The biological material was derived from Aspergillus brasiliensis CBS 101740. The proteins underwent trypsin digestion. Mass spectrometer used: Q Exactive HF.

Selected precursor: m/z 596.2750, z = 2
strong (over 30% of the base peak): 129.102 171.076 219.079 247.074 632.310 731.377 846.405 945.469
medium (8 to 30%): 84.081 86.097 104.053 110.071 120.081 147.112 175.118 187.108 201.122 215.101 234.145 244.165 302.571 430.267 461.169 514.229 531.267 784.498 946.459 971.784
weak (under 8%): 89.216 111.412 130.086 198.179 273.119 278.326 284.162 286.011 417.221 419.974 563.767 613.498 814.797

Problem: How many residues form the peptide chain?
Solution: A total of 10 residues.

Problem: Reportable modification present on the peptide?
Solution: No, none.

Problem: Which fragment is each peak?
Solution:
175.118 → y1 +R
417.221 → y3 +NQ
531.267 → y4 +N
632.310 → y5 +T
731.377 → y6 +V
846.405 → y7 +D
945.469 → y8 +V
247.074 → b2 +DM
461.169 → b4 +VD
219.079 → a2
187.108 → internal VD-CO
201.122 → internal VT
215.101 → internal VD
104.053 → imm. M

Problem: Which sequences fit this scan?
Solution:
1) DMVDVTNNQR (very strong, 99%)

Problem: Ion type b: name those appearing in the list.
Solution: b2 and b4.

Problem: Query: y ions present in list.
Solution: y1, y3, y4, y5, y6, y7 and y8.

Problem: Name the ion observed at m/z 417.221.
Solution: mz=417.221; ion=y3; description=the last 3 residues (NQR), charge 1+

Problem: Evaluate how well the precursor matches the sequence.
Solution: By calculation the m/z is 596.2748, which means an error of +0.4 ppm.